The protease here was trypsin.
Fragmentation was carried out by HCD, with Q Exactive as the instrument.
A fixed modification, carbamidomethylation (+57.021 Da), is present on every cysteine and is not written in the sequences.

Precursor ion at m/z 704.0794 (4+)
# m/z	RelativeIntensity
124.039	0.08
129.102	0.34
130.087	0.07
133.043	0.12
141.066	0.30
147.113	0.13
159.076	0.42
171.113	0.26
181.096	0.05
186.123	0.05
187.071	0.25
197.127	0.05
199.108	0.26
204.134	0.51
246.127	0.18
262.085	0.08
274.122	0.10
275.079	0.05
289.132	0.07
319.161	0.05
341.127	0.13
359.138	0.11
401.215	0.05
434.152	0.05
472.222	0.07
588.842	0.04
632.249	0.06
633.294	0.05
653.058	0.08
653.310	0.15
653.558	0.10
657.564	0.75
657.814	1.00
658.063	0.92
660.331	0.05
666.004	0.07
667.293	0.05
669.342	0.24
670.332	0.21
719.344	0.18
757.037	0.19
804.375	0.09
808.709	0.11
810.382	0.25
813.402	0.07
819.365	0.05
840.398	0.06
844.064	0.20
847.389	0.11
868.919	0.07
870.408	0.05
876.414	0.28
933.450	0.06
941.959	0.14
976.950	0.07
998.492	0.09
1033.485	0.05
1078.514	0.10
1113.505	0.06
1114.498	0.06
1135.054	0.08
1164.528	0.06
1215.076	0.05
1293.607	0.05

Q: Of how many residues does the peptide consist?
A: Residues: 24.

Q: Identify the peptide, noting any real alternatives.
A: GEPTCLCIEQCKPHKRPVCGSN[+0.9840]GK [almost certain]

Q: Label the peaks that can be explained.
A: y1 = 147.113; y2 = 204.134; y3 = 319.161; y8 = 819.365; y12^2+ = 669.342; y14^2+ = 813.402; y16^2+ = 941.959; y17^2+ = 998.492; y17^3+ = 666.004; y18^2+ = 1078.514; y18^3+ = 719.344; y19^2+ = 1135.054; y19^3+ = 757.037; y20^2+ = 1215.076; y20^3+ = 810.382; y21^3+ = 844.064; y22^3+ = 876.414; y22^4+ = 657.564; b2 = 187.071; y1-18 = 129.102; y1-17 = 130.087; y2-18 = 186.123; y12-18^2+ = 660.331; y15-17^2+ = 868.919; a2 = 159.076; PTC-18 internal = 341.127; PTC internal = 359.138; CLC internal = 434.152; PTCL internal = 472.222; PTCLC internal = 632.249; C(cam) immonium = 133.043; y22^4+ M+1 = 657.814; y22^4+ M+2 = 658.063